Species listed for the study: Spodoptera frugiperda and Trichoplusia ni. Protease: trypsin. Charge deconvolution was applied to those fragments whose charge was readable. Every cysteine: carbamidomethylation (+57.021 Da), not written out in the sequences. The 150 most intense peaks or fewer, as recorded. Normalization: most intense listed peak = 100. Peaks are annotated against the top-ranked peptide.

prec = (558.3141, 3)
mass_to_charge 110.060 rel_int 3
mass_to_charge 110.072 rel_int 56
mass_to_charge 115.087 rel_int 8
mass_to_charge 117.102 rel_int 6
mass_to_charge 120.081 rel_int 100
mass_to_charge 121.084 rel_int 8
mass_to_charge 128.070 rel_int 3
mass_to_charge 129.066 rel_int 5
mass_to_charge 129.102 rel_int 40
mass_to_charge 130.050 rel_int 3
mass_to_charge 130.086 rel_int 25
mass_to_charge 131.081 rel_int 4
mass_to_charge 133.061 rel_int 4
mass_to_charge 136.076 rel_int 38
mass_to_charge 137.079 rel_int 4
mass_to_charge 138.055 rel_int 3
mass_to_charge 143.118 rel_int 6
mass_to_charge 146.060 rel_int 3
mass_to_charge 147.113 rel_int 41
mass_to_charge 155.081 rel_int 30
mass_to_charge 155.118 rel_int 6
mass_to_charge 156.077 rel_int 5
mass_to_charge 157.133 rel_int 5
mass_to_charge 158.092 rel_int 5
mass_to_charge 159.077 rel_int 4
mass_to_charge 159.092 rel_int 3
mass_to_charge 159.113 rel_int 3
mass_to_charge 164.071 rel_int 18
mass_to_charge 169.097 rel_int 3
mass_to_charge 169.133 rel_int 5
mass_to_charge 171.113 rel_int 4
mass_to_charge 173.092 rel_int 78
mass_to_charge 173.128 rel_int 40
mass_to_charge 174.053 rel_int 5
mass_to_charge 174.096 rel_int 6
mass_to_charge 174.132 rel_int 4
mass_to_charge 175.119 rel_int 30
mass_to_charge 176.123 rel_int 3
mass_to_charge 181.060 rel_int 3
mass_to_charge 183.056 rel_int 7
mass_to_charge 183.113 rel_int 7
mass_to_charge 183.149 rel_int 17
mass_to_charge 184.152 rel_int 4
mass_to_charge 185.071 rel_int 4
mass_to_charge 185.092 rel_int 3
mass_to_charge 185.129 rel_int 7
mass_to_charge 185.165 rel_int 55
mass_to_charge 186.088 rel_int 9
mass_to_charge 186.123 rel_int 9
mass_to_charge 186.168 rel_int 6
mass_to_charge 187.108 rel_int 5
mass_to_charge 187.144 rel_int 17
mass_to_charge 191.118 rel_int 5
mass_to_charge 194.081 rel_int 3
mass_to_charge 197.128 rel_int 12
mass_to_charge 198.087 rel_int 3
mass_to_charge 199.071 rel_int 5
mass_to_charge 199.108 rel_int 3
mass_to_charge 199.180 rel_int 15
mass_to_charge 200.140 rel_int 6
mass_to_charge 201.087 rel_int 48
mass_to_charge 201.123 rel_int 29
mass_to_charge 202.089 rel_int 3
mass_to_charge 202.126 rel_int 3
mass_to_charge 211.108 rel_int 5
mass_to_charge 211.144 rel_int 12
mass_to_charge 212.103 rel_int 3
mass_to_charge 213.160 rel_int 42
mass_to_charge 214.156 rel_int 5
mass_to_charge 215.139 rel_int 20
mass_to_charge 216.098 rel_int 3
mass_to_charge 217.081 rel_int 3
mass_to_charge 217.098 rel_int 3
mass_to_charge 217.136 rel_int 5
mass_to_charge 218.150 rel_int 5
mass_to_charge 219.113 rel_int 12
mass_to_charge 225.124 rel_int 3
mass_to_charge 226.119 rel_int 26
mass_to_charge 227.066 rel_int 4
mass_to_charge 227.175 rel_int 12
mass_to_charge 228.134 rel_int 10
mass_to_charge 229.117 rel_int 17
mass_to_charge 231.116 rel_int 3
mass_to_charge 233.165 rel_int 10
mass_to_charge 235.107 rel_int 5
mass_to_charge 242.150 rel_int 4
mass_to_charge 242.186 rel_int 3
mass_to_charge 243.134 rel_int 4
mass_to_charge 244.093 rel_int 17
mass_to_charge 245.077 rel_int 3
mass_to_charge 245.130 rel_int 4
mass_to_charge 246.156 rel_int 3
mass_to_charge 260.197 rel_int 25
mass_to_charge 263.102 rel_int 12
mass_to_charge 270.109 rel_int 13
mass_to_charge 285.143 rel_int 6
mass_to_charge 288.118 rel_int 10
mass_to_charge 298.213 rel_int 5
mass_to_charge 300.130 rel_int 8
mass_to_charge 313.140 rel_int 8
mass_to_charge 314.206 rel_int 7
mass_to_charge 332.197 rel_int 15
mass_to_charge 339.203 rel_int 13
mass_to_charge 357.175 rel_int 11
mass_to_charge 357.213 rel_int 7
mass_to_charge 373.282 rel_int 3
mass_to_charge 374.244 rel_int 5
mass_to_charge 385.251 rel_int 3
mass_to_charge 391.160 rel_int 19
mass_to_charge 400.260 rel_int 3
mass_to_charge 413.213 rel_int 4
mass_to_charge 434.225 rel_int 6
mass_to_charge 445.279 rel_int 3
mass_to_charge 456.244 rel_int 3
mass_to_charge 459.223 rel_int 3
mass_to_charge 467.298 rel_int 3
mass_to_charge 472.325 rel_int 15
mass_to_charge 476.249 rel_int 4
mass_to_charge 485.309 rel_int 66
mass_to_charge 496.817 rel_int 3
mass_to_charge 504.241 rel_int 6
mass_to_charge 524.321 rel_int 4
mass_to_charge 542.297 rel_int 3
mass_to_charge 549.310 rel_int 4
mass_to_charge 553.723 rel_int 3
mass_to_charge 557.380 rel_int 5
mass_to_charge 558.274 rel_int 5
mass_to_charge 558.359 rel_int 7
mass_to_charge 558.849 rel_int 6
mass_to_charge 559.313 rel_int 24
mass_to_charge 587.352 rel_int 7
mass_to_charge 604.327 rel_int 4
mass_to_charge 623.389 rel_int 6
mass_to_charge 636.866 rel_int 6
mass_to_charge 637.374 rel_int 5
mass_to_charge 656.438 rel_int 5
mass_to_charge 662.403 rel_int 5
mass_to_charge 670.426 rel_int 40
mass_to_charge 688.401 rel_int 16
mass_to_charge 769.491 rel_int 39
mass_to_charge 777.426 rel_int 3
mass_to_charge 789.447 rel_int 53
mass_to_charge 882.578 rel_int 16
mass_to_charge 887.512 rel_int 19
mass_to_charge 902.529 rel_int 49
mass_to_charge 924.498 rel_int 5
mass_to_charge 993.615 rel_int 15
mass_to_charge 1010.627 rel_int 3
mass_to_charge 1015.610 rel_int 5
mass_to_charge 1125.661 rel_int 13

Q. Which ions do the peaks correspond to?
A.
mz,ion
120.08,imm F
173.09,a2
485.31,y4
201.09,b2
147.11,y1
129.10,y1-H2O
670.43,y6
769.49,y7
130.09,y1-NH3
260.20,y2
391.16,int(FDQ)
882.58,y8
993.62,y9-NH3
270.11,b3-H2O
1125.66,y10
339.20,int(PQI)
357.18,int(DQL)
288.12,b3
121.08,imm F+i
174.10,a2+i
636.87,y11²⁺
242.19,y2-H2O
202.09,b2+i
456.24,int(DQLV)
385.25,y7²⁺
467.30,y4-H2O
1010.63,y9

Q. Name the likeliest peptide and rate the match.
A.
1. AESLFDQLVGKPQIK (firm, 99%)

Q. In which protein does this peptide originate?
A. Serine/arginine repetitive matrix protein 2 (LOC118270277, A0A9R0EKP6, Spodoptera frugiperda), residues 1072 to 1086; it is shared, with other genes numbering 1.

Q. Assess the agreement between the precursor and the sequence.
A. The m/z should be 558.3138 in theory, so the error is +0.5 ppm.